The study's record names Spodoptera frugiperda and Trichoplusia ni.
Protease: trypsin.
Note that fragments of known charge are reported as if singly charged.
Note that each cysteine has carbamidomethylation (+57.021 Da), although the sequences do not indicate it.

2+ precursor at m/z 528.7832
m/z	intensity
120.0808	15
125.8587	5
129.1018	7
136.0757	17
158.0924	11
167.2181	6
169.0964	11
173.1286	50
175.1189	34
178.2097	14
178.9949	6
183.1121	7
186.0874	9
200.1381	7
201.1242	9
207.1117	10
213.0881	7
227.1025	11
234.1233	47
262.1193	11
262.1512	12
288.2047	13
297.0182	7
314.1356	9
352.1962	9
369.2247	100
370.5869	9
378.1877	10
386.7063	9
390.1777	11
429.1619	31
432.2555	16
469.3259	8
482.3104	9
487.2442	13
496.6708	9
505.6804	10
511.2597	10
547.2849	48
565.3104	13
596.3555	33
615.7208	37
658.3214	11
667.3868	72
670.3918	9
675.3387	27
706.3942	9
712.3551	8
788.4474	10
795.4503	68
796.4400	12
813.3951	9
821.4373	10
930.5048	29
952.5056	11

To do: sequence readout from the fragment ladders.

The 2+ precursor at m/z 528.7832 corresponds to a neutral mass of 1055.552 Da.

From a start of water plus a proton (19.018), the y ions read from the C-terminal end:
y1 175.1189: +156.1011 = R
y3 369.2247: +194.1058 = perhaps P + P
y4 482.3104: +113.0857 = L/I
y5 596.3555: +114.0451 = N
y6 667.3868: +71.0313 = A
y7 795.4503: +128.0635 = Q
Going from the last y ion to the whole peptide (MH+): 261.11 = perhaps F + N (order unknown)

Starting from a proton (1.007), the b series reads from the N-terminus:
b2 262.1193: +261.1120 = perhaps F + N (order unknown)
b3 390.1777: +128.0584 = Q

Putting the steps together: {261.1120}QANL{194.1058}R. This is not a full sequence. I and L are not distinguished.

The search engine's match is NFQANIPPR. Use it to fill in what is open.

261.1120 Da is NF, whose residues add up to 261.111.
194.1058 Da is PP, whose residues add up to 194.106.
Peptide mass: 1055.551 Da (calculated).

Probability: 0.99
Assignments:
120.0808 → imm F
158.0924 → y1-NH3
175.1189 → y1
186.0874 → int. AN
234.1233 → a2
262.1193 → b2
352.1962 → y3-NH3
369.2247 → y3
390.1777 → b3
482.3104 → y4
596.3555 → y5
667.3868 → y6
795.4503 → y7